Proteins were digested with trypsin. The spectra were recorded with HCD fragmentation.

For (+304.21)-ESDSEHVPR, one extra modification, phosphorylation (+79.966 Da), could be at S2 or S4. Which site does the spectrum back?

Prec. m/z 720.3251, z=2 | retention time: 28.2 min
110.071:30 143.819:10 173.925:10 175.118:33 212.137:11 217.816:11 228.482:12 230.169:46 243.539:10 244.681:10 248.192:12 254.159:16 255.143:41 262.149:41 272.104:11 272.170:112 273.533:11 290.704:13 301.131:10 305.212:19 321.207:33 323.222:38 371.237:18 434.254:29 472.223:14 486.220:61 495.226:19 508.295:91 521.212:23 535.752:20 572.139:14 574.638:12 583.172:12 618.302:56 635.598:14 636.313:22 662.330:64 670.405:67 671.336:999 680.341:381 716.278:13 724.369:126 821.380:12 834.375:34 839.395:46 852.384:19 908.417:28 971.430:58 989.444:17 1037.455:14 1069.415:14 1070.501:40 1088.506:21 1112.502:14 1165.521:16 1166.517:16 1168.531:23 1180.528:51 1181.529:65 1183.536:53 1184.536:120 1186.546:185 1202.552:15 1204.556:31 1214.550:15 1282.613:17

(+304.21)-ES(+79.97)DSEHVPR, with S2 as the site. b3 at 716.278, y6 at 724.369 and y7 at 839.395: consistent with S2, not with S4.

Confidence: confident
Interpreted peaks: 110.071 H immonium | 175.118 y1 | 254.159 y2-H2O | 255.143 y2-NH3 | 272.170 y2 | 305.212 whole tag | 371.237 y3 | 434.254 b1 | 486.220 b6-H3PO4²⁺ | 508.295 y4 | 535.752 b7-H3PO4²⁺ | 618.302 b3-H3PO4 | 671.336 p-H3PO4²⁺ | 716.278 b3 | 724.369 y6 | 821.380 y7-H2O | 834.375 b5-H3PO4 | 839.395 y7 | 908.417 y8-H3PO4 | 971.430 b6-H3PO4 | 1069.415 b6 | 1070.501 b7-H3PO4